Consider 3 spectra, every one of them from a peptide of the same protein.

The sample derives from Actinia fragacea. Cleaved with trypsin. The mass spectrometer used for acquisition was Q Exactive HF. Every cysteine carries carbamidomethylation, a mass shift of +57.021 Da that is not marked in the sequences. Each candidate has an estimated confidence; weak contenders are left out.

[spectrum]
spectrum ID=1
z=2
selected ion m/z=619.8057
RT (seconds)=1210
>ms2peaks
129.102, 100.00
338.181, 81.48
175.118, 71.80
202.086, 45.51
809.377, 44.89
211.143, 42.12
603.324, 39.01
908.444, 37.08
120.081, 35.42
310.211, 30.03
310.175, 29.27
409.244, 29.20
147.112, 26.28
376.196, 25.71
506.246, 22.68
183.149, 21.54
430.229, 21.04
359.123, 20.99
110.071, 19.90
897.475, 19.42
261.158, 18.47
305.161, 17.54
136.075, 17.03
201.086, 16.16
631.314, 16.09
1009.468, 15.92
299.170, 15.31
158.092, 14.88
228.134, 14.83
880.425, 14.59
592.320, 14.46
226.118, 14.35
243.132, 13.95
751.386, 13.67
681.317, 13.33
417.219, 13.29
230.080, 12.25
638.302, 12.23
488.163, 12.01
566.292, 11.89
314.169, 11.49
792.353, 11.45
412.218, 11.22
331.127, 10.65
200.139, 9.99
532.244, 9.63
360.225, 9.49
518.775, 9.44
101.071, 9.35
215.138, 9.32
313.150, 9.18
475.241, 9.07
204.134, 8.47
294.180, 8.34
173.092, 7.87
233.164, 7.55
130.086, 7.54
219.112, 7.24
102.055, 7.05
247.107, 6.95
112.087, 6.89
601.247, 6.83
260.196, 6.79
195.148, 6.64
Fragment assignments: y1 175.12, y2 338.18, y4 566.29, y5 681.32, y6 809.38, y7 908.44, y8 2+ 518.78, b4 430.23, y1-NH3 158.09, y6-NH3 792.35, b3-H2O 313.15, b4-H2O 412.22, imm(Q) 101.07, imm(R-NH3) 112.09, imm(Y) 136.08
Interpretation: SDKVQDLDYR
Conf.: 0.99

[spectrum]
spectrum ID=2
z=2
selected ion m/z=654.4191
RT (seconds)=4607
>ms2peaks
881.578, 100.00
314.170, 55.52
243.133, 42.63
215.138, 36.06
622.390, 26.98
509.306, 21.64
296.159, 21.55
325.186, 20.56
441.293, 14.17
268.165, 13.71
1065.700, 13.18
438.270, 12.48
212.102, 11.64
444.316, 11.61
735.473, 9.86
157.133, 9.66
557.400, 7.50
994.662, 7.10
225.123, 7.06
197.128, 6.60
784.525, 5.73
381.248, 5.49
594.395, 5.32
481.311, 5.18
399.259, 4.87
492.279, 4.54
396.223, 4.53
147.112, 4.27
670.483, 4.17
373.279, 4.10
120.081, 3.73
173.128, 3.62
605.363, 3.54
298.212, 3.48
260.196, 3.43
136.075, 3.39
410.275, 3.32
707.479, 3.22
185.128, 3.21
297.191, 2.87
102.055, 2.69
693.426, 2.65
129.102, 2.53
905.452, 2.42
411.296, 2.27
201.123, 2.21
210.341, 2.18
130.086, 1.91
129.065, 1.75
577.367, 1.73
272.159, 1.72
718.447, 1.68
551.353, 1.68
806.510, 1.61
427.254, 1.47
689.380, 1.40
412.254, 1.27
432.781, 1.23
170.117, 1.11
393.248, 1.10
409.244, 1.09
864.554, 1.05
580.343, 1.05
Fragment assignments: y1 147.11, y2 260.20, y3 373.28, y4 444.32, y5 557.40, y6 670.48, y7 784.53, y8 881.58, y8 2+ 441.29, y9 994.66, y10 1065.70, b2 243.13, b3 314.17, b4 427.25, y1-H2O 129.10, y1-NH3 130.09, y8-NH3 864.55, y8-NH3 2+ 432.78, b2-H2O 225.12, b3-H2O 296.16, b4-H2O 409.24, a1 102.06, a2 215.14, a4 399.26, LA-CO internal 157.13, LA internal 185.13, PN internal 212.10, LAI internal 298.21, IPN internal 325.19, AIPN internal 396.22, IIAL internal 411.30, NIIA internal 412.25, IPNI internal 438.27, PNIIA internal 509.31, PNIIAL internal 622.39
Interpretation: ELAIPNIIALLK
Conf.: 0.99

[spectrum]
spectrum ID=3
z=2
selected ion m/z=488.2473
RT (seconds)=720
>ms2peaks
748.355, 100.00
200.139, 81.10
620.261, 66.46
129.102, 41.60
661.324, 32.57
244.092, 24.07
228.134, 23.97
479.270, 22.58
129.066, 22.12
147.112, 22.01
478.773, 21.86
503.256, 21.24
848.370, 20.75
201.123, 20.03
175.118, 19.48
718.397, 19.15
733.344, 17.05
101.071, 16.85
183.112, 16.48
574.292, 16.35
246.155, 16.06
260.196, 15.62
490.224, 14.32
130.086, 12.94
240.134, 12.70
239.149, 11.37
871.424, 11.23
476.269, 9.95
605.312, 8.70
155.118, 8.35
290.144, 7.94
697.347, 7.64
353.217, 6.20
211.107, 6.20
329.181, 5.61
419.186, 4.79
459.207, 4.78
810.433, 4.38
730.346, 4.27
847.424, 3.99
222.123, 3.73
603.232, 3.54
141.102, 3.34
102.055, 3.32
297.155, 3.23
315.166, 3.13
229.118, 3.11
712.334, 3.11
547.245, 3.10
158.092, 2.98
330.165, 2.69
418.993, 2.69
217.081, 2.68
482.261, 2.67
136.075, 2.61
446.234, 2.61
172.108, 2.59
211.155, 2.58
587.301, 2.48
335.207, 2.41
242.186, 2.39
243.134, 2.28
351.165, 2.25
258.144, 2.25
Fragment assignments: y1 175.12, y2 246.16, y4 446.23, y5 503.26, y6 574.29, y7 661.32, y8 748.36, b2 228.13, b3 315.17, y1-NH3 158.09, b2-NH3 211.11, b3-H2O 297.16, a2 200.14, imm(E) 102.06
Interpretation: NLSSAGAEAR
Conf.: 0.99

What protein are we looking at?
Lipoxygenase homology domain-containing protein 1-like (LOC116308302, A0A6P8J4E4, Actinia tenebrosa).